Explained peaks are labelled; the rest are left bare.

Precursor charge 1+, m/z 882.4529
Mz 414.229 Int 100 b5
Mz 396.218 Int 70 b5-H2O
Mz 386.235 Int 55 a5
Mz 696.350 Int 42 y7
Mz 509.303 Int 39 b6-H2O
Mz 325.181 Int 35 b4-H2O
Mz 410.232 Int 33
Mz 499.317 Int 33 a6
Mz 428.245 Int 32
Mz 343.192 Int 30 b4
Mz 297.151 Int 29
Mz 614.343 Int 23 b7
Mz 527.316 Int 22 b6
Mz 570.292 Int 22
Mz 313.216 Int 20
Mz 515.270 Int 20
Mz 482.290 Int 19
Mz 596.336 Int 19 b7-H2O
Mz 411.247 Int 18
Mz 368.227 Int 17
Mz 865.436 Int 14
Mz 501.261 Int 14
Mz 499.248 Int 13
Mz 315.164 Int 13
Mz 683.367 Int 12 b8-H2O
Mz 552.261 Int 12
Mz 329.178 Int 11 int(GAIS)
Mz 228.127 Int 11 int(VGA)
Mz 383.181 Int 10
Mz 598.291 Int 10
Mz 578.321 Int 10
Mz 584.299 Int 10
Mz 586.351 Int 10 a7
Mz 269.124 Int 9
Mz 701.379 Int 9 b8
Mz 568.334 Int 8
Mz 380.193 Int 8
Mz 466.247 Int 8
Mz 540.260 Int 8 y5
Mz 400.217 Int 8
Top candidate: SVVGAISSY
Reliability: favoured, 70%
Lower-ranked matches: QITALSSY (outside chance, 30%)
The fragments do not clearly separate these candidates.

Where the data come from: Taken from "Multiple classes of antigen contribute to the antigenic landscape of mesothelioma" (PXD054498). The sample was taken from Homo sapiens. No protease step here; the peptides were measured undigested. The instrument used was Bruker Daltonics timsTOF series.